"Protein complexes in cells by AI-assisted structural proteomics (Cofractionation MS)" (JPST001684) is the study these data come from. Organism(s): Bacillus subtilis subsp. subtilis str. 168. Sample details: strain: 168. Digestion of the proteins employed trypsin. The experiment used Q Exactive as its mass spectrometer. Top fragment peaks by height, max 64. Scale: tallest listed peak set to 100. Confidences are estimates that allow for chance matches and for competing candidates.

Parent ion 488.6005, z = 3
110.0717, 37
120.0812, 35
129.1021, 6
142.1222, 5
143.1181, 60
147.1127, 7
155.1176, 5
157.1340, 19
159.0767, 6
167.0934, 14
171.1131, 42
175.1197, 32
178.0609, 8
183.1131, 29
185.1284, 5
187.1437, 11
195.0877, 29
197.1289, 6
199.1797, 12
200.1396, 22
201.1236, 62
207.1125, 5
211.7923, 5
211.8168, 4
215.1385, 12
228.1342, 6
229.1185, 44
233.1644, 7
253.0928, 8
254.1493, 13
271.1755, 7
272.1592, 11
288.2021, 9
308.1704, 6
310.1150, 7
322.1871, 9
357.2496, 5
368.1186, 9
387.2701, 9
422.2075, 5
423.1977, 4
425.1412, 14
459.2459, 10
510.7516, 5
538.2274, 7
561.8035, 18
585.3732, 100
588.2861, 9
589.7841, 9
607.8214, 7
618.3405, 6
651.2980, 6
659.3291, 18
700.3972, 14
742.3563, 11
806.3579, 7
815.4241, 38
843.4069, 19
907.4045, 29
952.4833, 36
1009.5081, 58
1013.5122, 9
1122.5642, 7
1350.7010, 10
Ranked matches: {"LDILGHDDPTVIR": "near certain, 99%"}
Modifications: none
Elemental formula: C64H106N18O21
Theoretical neutral mass: 1462.7780 Da
Mass error: +1.1 ppm
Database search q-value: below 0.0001
Source protein: DNA polymerase III PolC-type (polC, P13267)
Residues the ladder does not order: P9-T10
Fragment matches:
110.0717, 37 [imm. H]
120.0812, 35 [?]
129.1021, 6 [?]
142.1222, 5 [?]
143.1181, 60 [internal LG-CO]
147.1127, 7 [?]
155.1176, 5 [?]
157.1340, 19 [?]
159.0767, 6 [?]
167.0934, 14 [internal GH-CO]
171.1131, 42 [internal LG]
175.1197, 32 [y1]
178.0609, 8 [?]
183.1131, 29 [?]
185.1284, 5 [?]
187.1437, 11 [?]
195.0877, 29 [internal GH]
197.1289, 6 [?]
199.1797, 12 [?]
200.1396, 22 [?]
201.1236, 62 [a2]
207.1125, 5 [?]
211.7923, 5 [?]
211.8168, 4 [?]
215.1385, 12 [?]
228.1342, 6 [?]
229.1185, 44 [b2]
233.1644, 7 [?]
253.0928, 8 [internal HD]
254.1493, 13 [?]
271.1755, 7 [y2-NH3]
272.1592, 11 [?]
288.2021, 9 [y2]
308.1704, 6 [internal LGH]
310.1150, 7 [internal GHD]
322.1871, 9 [?]
357.2496, 5 [?]
368.1186, 9 [internal HDD]
387.2701, 9 [y3]
422.2075, 5 [?]
423.1977, 4 [internal LGHD]
425.1412, 14 [internal GHDD]
459.2459, 10 [?]
510.7516, 5 [?]
538.2274, 7 [?]
561.8035, 18 [y10^2]
585.3732, 100 [y5]
588.2861, 9 [?]
589.7841, 9 [?]
607.8214, 7 [?]
618.3405, 6 [y11^2]
651.2980, 6 [?]
659.3291, 18 [?]
700.3972, 14 [y6]
742.3563, 11 [?]
806.3579, 7 [?]
815.4241, 38 [y7]
843.4069, 19 [?]
907.4045, 29 [?]
952.4833, 36 [y8]
1009.5081, 58 [y9]
1013.5122, 9 [?]
1122.5642, 7 [?]
1350.7010, 10 [y12]